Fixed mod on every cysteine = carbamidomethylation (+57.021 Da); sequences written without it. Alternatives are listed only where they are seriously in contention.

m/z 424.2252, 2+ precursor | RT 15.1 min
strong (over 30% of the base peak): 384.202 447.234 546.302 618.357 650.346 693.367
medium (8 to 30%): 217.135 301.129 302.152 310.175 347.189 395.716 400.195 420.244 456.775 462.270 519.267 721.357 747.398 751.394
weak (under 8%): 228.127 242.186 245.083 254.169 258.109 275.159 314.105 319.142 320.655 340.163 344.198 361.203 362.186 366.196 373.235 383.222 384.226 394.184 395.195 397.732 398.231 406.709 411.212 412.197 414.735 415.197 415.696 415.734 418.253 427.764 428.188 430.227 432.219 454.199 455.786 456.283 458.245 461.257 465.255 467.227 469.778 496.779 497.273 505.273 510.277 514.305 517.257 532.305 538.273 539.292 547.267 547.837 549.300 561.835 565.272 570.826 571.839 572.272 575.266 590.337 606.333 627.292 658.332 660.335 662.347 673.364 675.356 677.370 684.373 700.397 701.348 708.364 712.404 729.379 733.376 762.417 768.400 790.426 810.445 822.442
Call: GPFVHYK
Certainty: confident
Calculated mass: 846.4388 Da
Matched intensity: 41%
Bonds covered: 6 of 6
Peak labels: 302.152 b3, 310.175 y2, 344.198 internal PFV, 347.189 y5++, 384.202 internal FVH, 395.716 y6++, 400.195 internal VHY, 447.234 y3, 538.273 b5, 546.302 y4, 547.267 internal FVHY, 693.367 y5, 701.348 b6, 790.426 y6

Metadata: The sample comes from Flavobacterium sp. F52. Whole-cell proteomics of Flavobacterium strains grown on xyloglucan versus glucose as sole carbon source to identify the machinery for xyloglucan utilisation. Triplicate cultures were compared by label-free quantification, revealing an induced polysaccharide utilisation locus (XyGUL). The digestion used trypsin. The measurements were made on Orbitrap Fusion.